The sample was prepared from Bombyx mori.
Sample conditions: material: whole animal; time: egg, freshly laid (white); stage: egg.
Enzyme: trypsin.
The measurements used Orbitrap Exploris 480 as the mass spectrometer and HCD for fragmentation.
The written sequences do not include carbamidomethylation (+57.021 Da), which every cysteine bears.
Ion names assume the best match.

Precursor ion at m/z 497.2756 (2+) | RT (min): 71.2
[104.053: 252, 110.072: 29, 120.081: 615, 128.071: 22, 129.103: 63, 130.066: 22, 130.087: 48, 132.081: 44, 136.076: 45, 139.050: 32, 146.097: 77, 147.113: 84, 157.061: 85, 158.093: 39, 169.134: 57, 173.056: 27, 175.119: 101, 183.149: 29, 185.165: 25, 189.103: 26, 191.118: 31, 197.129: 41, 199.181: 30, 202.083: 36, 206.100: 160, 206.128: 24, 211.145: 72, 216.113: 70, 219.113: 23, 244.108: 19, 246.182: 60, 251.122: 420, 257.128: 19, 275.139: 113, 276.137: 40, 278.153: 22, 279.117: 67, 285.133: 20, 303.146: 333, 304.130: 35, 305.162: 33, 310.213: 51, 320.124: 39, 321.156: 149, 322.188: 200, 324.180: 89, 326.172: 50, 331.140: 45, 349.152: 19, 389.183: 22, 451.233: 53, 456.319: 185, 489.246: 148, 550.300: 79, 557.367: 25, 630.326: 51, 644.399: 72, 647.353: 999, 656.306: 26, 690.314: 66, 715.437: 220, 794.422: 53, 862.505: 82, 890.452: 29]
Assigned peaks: 147.11 = y1, 246.18 = y2, 456.32 = y4, 557.37 = y5, 644.40 = y6, 715.44 = y7, 862.51 = y8, 279.12 = b2, 129.10 = y1-H2O, 130.09 = y1-NH3, 251.12 = a2, 310.21 = int(PLV), 104.05 = imm(M), 120.08 = imm(F)
First choice: MFASTPLVK
How sure: 0.99
Alternatives: -
Modifications: none
Calculated monoisotopic mass: 992.5365 Da
Backbone bonds with an ion: 7 of 8
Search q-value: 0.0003